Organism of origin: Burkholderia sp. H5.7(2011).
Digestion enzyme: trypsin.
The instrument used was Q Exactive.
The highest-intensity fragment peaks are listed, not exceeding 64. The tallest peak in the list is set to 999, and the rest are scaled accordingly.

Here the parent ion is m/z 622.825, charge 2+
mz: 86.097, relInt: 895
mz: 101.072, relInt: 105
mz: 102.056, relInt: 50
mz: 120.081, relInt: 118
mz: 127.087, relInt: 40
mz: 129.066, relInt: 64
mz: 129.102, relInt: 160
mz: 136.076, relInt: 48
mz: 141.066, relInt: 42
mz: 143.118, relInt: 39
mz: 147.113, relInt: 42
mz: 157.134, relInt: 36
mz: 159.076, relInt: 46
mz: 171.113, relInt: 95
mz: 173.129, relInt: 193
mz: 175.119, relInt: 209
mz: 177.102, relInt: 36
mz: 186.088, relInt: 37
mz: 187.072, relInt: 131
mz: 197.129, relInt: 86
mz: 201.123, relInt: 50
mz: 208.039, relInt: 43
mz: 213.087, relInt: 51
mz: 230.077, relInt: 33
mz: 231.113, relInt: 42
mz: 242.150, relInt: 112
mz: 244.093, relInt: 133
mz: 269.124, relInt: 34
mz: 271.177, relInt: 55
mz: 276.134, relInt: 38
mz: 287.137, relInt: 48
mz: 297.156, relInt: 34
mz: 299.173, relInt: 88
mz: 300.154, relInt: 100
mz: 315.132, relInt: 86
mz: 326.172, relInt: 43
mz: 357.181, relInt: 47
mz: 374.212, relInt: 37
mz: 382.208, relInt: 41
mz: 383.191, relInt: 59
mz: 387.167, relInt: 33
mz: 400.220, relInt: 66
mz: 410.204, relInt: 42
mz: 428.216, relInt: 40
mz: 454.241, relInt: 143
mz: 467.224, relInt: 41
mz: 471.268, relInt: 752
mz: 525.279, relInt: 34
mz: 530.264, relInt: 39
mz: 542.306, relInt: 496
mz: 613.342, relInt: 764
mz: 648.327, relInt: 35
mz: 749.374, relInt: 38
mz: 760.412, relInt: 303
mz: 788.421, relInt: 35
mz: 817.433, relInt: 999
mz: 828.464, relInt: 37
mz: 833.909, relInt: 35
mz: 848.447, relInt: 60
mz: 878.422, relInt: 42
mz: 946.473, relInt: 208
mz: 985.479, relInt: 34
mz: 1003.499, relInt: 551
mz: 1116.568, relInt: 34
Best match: GALGEGFAAPAQR
Reliability: 0.99
Modifications: none
Monoisotopic mass: 1243.6309 Da
Matched intensity: 80%
Backbone bonds with an ion: 10 of 12
Precursor neutral mass: 1243.635 Da
Stretches of unproven order: G1-A2, A11-Q12
Peak annotations:
175.119 → y1 +R
374.212 → y3 +AQ
471.268 → y4 +P
542.306 → y5 +A
613.342 → y6 +A
760.412 → y7 +F
817.433 → y8 +G
946.473 → y9 +E
1003.499 → y10 +G
129.066 → b2 +GA
242.150 → b3 +L
299.173 → b4 +G
428.216 → b5 +E
454.241 → y4-NH3
525.279 → y5-NH3
985.479 → y10-H2O
410.204 → b5-H2O
467.224 → b6-H2O
101.072 → a2
271.177 → a4
400.220 → a5
143.118 → int. LG-CO
159.076 → int. GE-CO
171.113 → int. LG
187.072 → int. GE
244.093 → int. GEG
276.134 → int. GFA
297.156 → int. PAQ
300.154 → int. LGE
86.097 → L/I immonium
102.056 → E immonium
120.081 → F immonium